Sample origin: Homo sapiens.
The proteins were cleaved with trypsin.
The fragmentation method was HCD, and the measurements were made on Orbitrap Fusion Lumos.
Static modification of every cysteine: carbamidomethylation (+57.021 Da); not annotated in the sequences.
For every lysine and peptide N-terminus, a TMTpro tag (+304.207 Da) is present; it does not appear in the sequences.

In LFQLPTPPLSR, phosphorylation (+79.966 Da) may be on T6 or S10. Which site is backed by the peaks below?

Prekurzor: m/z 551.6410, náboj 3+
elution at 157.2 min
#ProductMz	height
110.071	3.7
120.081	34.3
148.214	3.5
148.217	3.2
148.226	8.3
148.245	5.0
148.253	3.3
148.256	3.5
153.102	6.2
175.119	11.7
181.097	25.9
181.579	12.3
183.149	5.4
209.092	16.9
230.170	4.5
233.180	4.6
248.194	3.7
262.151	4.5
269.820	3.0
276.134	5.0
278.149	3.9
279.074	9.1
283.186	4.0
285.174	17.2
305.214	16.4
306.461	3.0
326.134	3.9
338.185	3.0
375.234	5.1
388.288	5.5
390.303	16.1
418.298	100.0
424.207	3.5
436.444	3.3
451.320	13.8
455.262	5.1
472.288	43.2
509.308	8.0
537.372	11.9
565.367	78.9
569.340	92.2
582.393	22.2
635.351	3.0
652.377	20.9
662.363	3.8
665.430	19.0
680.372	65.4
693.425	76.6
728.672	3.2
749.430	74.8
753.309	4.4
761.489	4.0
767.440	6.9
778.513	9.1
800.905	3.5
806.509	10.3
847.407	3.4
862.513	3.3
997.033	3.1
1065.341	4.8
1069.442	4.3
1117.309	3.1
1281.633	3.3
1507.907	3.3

The site turns out to be T6: LFQLPT[Phospho]PPLSR. Ion evidence (y5(2+) at 285.174, y4 at 472.288 and y5 at 569.340) fits T6, not S10.

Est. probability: 99%
Peak labels: y1 at 175.119, y2 at 262.151, y3 at 375.234, y4 at 472.288, y5 at 569.340, y5(2+) at 285.174, y7 at 847.407, y7(2+) at 424.207, b1 at 418.298, b2 at 565.367, b3 at 693.425, b4 at 806.509, y4-NH3 at 455.262, y6-H3PO4 at 652.377, y7-H3PO4 at 749.430, y8-H3PO4 at 862.513, a1 at 390.303, a2 at 537.372, a3 at 665.430, a4 at 778.513, internal FQ at 276.134, internal PT[Phospho] at 279.074, imm(F) at 120.081, cleaved tag at 305.214